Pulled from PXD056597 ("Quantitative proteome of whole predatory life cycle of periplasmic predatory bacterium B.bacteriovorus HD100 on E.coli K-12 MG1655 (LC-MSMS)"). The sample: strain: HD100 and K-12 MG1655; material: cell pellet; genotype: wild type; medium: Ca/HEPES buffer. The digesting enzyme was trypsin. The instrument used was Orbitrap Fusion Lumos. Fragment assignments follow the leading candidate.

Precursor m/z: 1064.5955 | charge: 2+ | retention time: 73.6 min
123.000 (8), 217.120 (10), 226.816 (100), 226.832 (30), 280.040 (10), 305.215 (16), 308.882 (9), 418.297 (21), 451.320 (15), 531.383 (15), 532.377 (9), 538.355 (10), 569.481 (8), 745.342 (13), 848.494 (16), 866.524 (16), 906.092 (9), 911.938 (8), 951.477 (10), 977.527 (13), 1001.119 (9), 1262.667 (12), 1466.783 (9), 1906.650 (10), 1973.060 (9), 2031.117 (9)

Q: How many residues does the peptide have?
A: A total of 15 residues.

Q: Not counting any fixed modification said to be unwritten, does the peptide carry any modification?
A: Yes. To be listed: a TMTpro tag on the N-terminus and a TMTpro tag on K15.

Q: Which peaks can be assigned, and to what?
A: 305.215 is tag ion, 418.297 is b1+, 451.320 is y1+, 531.383 is b2+, 538.355 is y2+, 848.494 is b5+, 866.524 is y6+, 977.527 is b6+, 1262.667 is b9+, 1466.783 is y12+

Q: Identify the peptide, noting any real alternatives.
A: [+304.2071]-IIMGEEGIDGGTISK[+304.2071] (high)